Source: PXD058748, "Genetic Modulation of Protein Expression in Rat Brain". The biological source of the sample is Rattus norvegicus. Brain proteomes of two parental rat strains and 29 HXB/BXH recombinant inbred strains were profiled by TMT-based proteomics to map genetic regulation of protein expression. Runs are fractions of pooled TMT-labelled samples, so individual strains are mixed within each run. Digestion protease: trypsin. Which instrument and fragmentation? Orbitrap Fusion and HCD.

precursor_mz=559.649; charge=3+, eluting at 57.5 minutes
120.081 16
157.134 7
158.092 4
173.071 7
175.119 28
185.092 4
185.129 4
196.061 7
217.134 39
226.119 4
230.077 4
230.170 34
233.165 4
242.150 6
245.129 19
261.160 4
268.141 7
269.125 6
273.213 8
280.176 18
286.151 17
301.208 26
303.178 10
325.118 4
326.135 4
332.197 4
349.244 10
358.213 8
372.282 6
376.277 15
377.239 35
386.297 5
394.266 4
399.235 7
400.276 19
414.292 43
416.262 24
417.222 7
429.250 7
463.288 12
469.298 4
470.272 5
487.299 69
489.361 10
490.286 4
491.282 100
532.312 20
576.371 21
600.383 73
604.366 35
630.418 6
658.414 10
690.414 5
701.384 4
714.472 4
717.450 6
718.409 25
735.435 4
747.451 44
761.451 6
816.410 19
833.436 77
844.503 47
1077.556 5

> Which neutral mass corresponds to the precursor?
1675.925 Da, where the mass equals 3 times (m/z − 1.00728).

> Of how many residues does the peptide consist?
12 residues.

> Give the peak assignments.
175.119: y1, 303.178: y2, 416.262: y3, 487.299: y4, 600.383: y5, 747.451: y6, 844.503: y7, 377.239: b1, 491.282: b2, 604.366: b3, 718.409: b4, 833.436: b5, 1077.556: b7, 158.092: y1-NH3, 286.151: y2-NH3, 399.235: y3-NH3, 470.272: y4-NH3, 701.384: b4-NH3, 816.410: b5-NH3, 349.244: a1, 463.288: a2, 576.371: a3, 690.414: a4, 157.134: internal-LA-CO, 185.129: internal-LA, 217.134: internal-PF-CO, 230.077: internal-ND, 233.165: internal-FL-CO, 242.150: internal-LQ, 245.129: internal-PF, 261.160: internal-FL, 332.197: internal-FLA, 358.213: internal-PFL, 429.250: internal-PFLA, 120.081: Imm-F, 230.170: cleaved tag

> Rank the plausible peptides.
(tmt)-FNLNDPFLALQR
Assignment confidence: high

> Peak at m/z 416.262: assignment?
At m/z 416.262: y3, corresponding to the last 3 residues (LQR), charge 1+.

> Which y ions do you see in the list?
y1, y2, y3, y4, y5, y6 and y7.